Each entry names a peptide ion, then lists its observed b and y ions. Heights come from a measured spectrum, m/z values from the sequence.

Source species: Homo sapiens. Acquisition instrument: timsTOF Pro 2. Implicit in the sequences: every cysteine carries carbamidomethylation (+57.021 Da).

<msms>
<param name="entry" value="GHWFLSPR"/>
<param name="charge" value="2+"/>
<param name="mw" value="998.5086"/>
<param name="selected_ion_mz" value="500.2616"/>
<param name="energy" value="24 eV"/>
<moz>359.20 381.17 472.29 528.24 619.36 641.32 728.35 805.44 825.40</moz>
<height>43 39 35 14 55 37 38 100 22</height>
<ion>"y3" "b3" "y4" "b4" "y5" "b5" "b6" "y6" "b7"</ion>
</msms>

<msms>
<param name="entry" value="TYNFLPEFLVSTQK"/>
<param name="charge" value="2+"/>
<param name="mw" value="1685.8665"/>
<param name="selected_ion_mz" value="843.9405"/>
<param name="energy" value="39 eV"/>
<moz>265.12 379.16 463.25 526.23 562.32 639.31 675.40 822.47 951.51 1048.57 1125.56 1161.65 1308.72 1422.76</moz>
<height>49 38 23 77 35 59 32 40 21 100 19 36 25 8</height>
<ion>"b2" "b3" "y4" "b4" "y5" "b5" "y6" "y7" "y8" "y9" "b9" "y10" "y11" "y12"</ion>
</msms>

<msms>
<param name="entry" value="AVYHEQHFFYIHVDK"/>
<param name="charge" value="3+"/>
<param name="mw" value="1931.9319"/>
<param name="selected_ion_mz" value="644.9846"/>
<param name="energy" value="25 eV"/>
<moz>334.18 433.20 506.74 534.78 580.27 600.28 667.34 731.86 774.41 800.39 881.92 921.48 1068.55</moz>
<height>49 79 87 99 68 50 83 83 68 100 59 14 51</height>
<ion>"b3" "b7(2+)" "b8(2+)" "y8(2+)" "b9(2+)" "b5" "y10(2+)" "y11(2+)" "y6" "y12(2+)" "y13(2+)" "y7" "y8"</ion>
</msms>

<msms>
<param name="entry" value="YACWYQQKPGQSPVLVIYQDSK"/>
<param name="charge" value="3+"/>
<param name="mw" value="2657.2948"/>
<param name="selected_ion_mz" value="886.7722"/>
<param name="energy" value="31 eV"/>
<moz>395.14 477.23 581.33 640.29 744.28 749.33 753.38 765.91 797.86 829.96 903.94 1161.65</moz>
<height>78 45 100 41 51 43 45 81 77 51 88 19</height>
<ion>"b3" "y4" "y10(2+)" "y5" "b5" "b12(2+)" "y6" "y14(2+)" "b13(2+)" "y15(2+)" "b15(2+)" "y10"</ion>
</msms>

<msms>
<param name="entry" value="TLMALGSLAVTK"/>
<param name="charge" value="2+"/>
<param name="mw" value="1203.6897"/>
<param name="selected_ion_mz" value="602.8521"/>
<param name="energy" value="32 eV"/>
<moz>248.16 346.18 417.22 418.27 531.35 618.38 675.40 788.49 859.52 990.57</moz>
<height>88 84 63 63 45 8 67 100 72 89</height>
<ion>"y2" "b3" "b4" "y4" "y5" "y6" "y7" "y8" "y9" "y10"</ion>
</msms>

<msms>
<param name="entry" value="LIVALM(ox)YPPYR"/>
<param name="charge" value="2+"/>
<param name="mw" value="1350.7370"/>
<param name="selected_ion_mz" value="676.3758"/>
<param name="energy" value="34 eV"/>
<moz>227.18 326.24 435.24 532.29 695.35 842.39 955.47 1026.51 1125.58 1238.66</moz>
<height>53 94 100 68 26 25 76 62 60 47</height>
<ion>"b2" "b3" "y3" "y4" "y5" "y6" "y7" "y8" "y9" "y10"</ion>
</msms>

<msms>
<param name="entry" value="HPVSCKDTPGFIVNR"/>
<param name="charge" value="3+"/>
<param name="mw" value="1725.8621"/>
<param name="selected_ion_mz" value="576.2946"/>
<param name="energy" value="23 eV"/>
<moz>401.73 463.21 697.35 705.40 746.88 795.41 802.46 903.50 925.42 1018.53 1393.69</moz>
<height>100 66 66 41 69 53 59 83 47 22 45</height>
<ion>"y7(2+)" "b8(2+)" "y12(2+)" "y6" "y13(2+)" "y14(2+)" "y7" "y8" "b8" "y9" "y12"</ion>
</msms>